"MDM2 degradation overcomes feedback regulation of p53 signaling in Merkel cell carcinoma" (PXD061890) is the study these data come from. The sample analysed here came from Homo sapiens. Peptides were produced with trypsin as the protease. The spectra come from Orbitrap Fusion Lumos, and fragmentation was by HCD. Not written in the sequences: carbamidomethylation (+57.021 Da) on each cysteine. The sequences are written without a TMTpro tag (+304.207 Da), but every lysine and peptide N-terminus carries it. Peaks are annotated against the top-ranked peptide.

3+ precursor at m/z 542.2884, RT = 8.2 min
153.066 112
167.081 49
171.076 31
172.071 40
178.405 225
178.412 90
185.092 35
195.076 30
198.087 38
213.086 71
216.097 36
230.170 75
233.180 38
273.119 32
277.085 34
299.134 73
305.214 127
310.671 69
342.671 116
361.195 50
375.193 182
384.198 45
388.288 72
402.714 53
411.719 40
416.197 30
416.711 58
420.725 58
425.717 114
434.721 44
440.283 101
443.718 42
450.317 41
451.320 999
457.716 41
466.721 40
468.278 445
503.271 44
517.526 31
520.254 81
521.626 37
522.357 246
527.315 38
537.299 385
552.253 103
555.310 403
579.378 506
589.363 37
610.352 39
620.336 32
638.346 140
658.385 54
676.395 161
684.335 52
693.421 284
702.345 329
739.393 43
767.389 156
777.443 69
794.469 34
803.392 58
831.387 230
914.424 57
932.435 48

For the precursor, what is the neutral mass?
Take the m/z, subtract 1.00728, multiply what remains by 3, and you get 1623.843 Da.

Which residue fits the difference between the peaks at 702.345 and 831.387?
gap=129.042; residue=glutamate (E); residue mass=129.043

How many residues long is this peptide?
Peptide length = 9 residues.

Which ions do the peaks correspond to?
y1 +K = 451.32; y2 +A = 522.36; y3 +G = 579.38; y4 +N = 693.42; y5 +T = 794.47; b1 +Y = 468.28; b2 +S = 555.31; b3 +M[Oxidation] = 702.35; b4 +E = 831.39; b5 +T = 932.44; y4-NH3 = 676.40; y5-NH3 = 777.44; b2-H2O = 537.30; b3-CH4SO = 638.35; b3-H2O = 684.34; b4-CH4SO = 767.39; b5-H2O = 914.42; a1 = 440.28; a2 = 527.32; a4 = 803.39; internal NG = 172.07; internal TN-H2O = 198.09; internal TN = 216.10; internal TNG = 273.12; internal M[Oxidation]E = 277.09; tag ion = 305.21

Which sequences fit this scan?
{"YSM[Oxidation]ETNGAK": "99%"}

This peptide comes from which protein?
Histone-lysine N-methyltransferase KMT5C (KMT5C, Q86Y97), residues 114 to 122.

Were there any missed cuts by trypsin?
Zero.